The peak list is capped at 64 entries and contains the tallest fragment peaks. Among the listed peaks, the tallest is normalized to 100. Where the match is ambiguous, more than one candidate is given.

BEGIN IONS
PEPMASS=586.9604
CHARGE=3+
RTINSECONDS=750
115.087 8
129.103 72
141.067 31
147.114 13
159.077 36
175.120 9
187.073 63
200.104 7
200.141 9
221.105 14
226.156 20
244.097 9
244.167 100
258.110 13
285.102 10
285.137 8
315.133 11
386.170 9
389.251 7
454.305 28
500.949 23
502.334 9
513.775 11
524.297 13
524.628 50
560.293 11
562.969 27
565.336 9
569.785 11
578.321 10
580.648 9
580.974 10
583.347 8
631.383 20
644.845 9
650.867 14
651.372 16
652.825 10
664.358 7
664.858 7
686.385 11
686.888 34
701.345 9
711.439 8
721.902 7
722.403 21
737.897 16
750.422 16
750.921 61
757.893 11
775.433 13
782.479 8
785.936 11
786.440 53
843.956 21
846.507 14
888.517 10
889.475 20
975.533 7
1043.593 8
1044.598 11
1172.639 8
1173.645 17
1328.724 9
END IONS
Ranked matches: {"M[+15.9949]HSVDPTESKEILTR": "90%"}
Modifications: oxidation on M1 | Formula: C73H123N21O27S | Theoretical neutral mass: 1757.8618 Da | Precursor error: -1.4 ppm | Matched intensity: 12% | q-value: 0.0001 | Measured neutral mass: 1757.859 Da | Order not fixed by the main ion series: M1-H2, S3-V4, P6-T7, S9-K10, L13-T14
Assigned peaks: 175.120 [y_1], 221.105 [b_2-CH4SO], 285.102 [b_2], 389.251 [y_3], 502.334 [y_4], 578.321 [y_10-H2O++], 631.383 [y_5], 644.845 [y_11++], 737.897 [y_13++], 846.507 [y_7], 975.533 [y_8], 1173.645 [y_10]
Another precursor seems to contribute: ADAGAAKEFNAKEPLPK, 3+, precursor 586.31. Ions: 147.114 [y_1], 187.073 [b_2], 244.167 [y_2], 258.110 [b_3], 315.133 [b_4], 386.170 [b_5], 454.305 [y_4], 583.347 [y_5], 711.439 [y_6], 782.479 [y_7], 1043.593 [y_9], 1172.639 [y_10]

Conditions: Source organism: Acididesulfobacillus acetoxydans. Recorded for this sample: strain: DSM 29876; material: cells; medium: anoxic basal medium with glycerol and yeast extract; time: mid-exponential phase; treatment: sulfate as electron acceptor (20 mM sulfate). The peptides result from digestion with trypsin. Acquisition details: instrument Orbitrap Exploris 480, fragmentation HCD.